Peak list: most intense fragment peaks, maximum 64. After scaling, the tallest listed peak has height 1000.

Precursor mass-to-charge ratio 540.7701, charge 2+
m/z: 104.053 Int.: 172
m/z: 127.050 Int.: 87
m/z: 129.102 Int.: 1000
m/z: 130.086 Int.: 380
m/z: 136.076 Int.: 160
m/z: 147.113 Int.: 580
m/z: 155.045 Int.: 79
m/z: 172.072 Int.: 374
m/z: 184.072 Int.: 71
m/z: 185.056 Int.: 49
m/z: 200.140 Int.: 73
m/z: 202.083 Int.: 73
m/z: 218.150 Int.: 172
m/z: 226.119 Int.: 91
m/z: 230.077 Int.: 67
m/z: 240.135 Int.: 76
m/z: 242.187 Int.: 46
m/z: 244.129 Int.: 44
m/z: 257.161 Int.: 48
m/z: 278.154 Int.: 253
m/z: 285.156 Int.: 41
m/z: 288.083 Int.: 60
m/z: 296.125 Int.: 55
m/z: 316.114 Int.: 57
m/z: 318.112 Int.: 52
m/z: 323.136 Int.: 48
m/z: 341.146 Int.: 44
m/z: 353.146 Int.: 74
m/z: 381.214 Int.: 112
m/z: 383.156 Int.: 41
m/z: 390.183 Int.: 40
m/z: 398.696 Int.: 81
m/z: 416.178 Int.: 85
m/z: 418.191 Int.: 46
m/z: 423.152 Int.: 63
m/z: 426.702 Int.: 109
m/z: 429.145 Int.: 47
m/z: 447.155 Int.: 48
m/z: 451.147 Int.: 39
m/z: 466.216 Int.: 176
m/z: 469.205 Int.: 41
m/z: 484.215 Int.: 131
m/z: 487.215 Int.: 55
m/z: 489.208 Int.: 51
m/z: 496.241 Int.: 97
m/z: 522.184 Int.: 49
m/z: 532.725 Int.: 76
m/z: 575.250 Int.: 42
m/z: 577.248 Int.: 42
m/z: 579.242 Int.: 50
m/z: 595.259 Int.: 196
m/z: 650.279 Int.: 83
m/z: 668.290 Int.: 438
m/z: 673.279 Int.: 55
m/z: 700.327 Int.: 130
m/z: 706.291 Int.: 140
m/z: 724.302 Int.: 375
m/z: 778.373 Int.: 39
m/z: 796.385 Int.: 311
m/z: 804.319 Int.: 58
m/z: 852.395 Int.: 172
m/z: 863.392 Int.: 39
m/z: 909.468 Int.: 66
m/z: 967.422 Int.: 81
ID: GNIKGDDYAK
Probability: 99%
Runners-up: none in contention
Modifications: none
Theoretical neutral mass: 1079.5247 Da
Precursor mass error: +0.8 ppm
Bond coverage: 7 of 9
Ion assignments:
| m/z | ion |
|---|---|
| 129.10 | y1-H2O |
| 147.11 | y1 |
| 668.29 | y6 |
| 130.09 | y1-NH3 |
| 172.07 | b2 |
| 796.39 | y7 |
| 218.15 | y2 |
| 136.08 | Y immonium |
| 700.33 | b7 |
| 381.21 | y3 |
| 496.24 | y4 |
| 416.18 | int(KGDD) |
| 650.28 | y6-H2O |
| 398.70 | y7^2 |
| 155.05 | b2-NH3 |
| 200.14 | y2-H2O |
| 909.47 | y8 |
| 288.08 | int(GDD) |
| 257.16 | a3 |
| 242.19 | int(IK) |
| 285.16 | b3 |
| 390.18 | y7-NH3^2 |
| 863.39 | b8 |
| 778.37 | y7-H2O |
| 451.15 | int(GDDY) |
Another precursor seems to contribute: NDKEEGMMK [z=2] - b2 230.08, y2 278.15, y4 466.22, b4 487.22, y5 595.26, b6 673.28, y6 724.30, b7 804.32, y7 852.40, y8 967.42

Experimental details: The origin of the sample is Fusobacterium nucleatum subsp. nucleatum ATCC 23726. Experimental condition: strain: ATCC 23726; material: cells; genome: NZ_CP028109.1. Cleavage enzyme: trypsin. Data were collected with HCD fragmentation on Orbitrap Fusion.